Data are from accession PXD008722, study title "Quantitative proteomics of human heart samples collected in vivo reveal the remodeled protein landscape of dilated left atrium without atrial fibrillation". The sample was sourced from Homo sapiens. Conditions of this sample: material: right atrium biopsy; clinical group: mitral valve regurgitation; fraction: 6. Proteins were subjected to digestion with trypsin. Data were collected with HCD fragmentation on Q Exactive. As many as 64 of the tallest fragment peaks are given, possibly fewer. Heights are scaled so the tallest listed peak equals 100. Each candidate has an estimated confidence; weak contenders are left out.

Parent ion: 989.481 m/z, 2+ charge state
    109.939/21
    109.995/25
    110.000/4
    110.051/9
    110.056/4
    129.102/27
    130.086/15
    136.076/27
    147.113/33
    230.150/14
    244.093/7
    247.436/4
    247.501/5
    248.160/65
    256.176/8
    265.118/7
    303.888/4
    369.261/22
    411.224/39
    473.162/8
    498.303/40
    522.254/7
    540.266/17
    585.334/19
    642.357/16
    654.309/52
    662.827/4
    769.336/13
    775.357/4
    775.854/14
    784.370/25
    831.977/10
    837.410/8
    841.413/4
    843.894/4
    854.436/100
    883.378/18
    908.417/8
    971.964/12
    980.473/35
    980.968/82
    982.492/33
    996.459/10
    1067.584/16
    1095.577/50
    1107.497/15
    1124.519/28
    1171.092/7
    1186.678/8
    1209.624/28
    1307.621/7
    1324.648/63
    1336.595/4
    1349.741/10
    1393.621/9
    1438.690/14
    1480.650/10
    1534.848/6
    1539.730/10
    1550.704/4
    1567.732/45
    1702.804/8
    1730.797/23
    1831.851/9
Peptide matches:
  RVIESGPDQLNDNEYTK, 0.99
Mods: none | Intensity explained: 88% | Backbone bonds with an ion: 14 of 16 | Source protein: [Pyruvate dehydrogenase [acetyl-transferring]]-phosphatase 1, mitochondrial (PDP1, Q9P0J1) | Position in protein: 367-383 | Organism: Homo sapiens
Peak assignments:
    109.939/21 unknown
    109.995/25 unknown
    110.000/4 unknown
    110.051/9 unknown
    110.056/4 unknown
    129.102/27 y1-H2O
    130.086/15 y1-NH3
    136.076/27 imm Y
    147.113/33 y1
    230.150/14 y2-H2O
    244.093/7 int. DQ
    247.436/4 unknown
    247.501/5 unknown
    248.160/65 y2
    256.176/8 b2
    265.118/7 int. YT
    303.888/4 unknown
    369.261/22 b3
    411.224/39 y3
    473.162/8 int. NDNE
    498.303/40 b4
    522.254/7 y4-H2O
    540.266/17 y4
    585.334/19 b5
    642.357/16 b6
    654.309/52 y5
    662.827/4 b12++
    769.336/13 y6
    775.357/4 b14-H2O++
    775.854/14 b14-NH3++
    784.370/25 b14++
    831.977/10 unknown
    837.410/8 b8-NH3
    841.413/4 unknown
    843.894/4 unknown
    854.436/100 b8
    883.378/18 y7
    908.417/8 unknown
    971.964/12 unknown
    980.473/35 precursor-H2O++
    980.968/82 precursor-NH3++
    982.492/33 b9
    996.459/10 y8
    1067.584/16 a10
    1095.577/50 b10
    1107.497/15 y9-NH3
    1124.519/28 y9
    1171.092/7 unknown
    1186.678/8 unknown
    1209.624/28 b11
    1307.621/7 b12-NH3
    1324.648/63 b12
    1336.595/4 y11
    1349.741/10 unknown
    1393.621/9 y12
    1438.690/14 b13
    1480.650/10 y13
    1534.848/6 unknown
    1539.730/10 a14
    1550.704/4 b14-NH3
    1567.732/45 b14
    1702.804/8 a15
    1730.797/23 b15
    1831.851/9 b16